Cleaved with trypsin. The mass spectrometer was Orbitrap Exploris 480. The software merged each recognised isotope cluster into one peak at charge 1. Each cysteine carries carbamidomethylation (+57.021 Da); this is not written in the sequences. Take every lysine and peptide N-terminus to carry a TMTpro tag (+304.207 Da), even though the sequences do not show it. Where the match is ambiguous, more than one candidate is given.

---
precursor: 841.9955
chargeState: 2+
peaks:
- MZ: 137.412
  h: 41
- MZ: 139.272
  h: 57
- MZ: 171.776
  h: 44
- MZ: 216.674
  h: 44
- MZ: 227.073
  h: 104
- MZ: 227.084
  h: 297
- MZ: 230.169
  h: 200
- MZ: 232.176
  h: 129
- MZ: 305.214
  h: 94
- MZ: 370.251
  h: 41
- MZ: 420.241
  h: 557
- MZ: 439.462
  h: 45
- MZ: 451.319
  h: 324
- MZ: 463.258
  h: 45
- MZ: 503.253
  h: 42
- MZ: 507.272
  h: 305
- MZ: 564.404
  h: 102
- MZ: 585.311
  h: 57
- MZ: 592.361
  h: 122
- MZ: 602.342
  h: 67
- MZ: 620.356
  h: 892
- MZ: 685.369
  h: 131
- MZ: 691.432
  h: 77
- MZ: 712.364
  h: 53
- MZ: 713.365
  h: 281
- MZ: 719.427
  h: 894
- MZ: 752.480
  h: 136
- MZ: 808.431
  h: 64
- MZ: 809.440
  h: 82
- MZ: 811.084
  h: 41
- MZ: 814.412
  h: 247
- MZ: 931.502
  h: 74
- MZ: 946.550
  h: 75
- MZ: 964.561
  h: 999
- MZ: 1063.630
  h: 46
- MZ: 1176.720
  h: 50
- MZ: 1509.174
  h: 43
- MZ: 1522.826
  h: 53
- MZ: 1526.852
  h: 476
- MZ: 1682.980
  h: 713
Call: DSLVPDSTLK (prob. 0.99)
Chemical formula: C62[13C]14H129N13[15N]4O24
Error: +1.0 ppm
Explained intensity: 68%
Neutral mass: 1681.976 Da
Residues whose order the peaks leave open: P5-D6, S7-T8
Labelled peaks:
whole tag 305.214
b1 420.241
y1 451.319
b2 507.272
y2 564.404
a3 592.361
b3-H2O 602.342
b3 620.356
a4 691.432
b4 719.427
y4 752.480
b6 931.502
y6-H2O 946.550
y6 964.561
y7 1063.630
y8 1176.720
precursor 1682.980